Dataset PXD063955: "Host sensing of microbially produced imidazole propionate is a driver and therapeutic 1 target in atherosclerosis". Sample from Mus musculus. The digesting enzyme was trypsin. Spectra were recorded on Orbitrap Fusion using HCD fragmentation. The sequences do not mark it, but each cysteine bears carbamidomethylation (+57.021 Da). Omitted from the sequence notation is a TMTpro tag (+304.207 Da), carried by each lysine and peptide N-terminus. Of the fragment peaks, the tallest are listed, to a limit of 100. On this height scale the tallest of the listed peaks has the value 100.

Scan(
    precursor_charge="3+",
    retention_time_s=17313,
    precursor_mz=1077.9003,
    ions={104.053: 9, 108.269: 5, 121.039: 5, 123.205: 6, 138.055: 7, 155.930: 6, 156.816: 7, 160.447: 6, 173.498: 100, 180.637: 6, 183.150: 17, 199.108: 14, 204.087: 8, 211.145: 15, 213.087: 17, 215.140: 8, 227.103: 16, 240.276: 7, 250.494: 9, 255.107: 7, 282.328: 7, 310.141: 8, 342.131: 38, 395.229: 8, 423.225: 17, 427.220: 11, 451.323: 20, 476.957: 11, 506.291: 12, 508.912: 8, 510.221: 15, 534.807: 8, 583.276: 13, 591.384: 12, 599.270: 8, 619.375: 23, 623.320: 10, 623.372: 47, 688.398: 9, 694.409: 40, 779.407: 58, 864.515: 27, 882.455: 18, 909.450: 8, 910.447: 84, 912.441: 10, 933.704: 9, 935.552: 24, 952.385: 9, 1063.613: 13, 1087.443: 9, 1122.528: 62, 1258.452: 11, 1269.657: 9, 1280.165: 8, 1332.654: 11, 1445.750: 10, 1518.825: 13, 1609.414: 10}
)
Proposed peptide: SNICMPDPLLTPAPEDIQAGLAGDK
Match confidence: near certain, 99%
Molecular formula: C128[13C]14H233N31[15N]4O45S2
Calculated mass: 3230.6812 Da
Error: -0.7 ppm
Matched intensity: 64%
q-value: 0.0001
From protein: Processing of 1, ribonuclease P/MRP family, (S. cerevisiae) (Pop1, Q8K205)
Measured neutral mass: 3230.679 Da
Peaks accounted for: [(104.05, "M immonium"), (183.15, "internal PL-28"), (199.11, "internal TP"), (211.15, "internal PL"), (213.09, "internal PD"), (215.14, "internal LT"), (227.10, "internal PE"), (310.14, "internal PDP"), (342.13, "internal PED"), (423.23, "internal PDPL"), (451.32, "y1"), (506.29, "b2"), (510.22, "internal PAPED"), (583.28, "internal PEDIQ"), (591.38, "a3"), (619.38, "b3"), (623.37, "y3"), (694.41, "y4"), (779.41, "b4"), (864.52, "y6"), (882.46, "a5"), (910.45, "b5"), (935.55, "y7"), (1063.61, "y8"), (1122.53, "b7"), (1445.75, "b10")]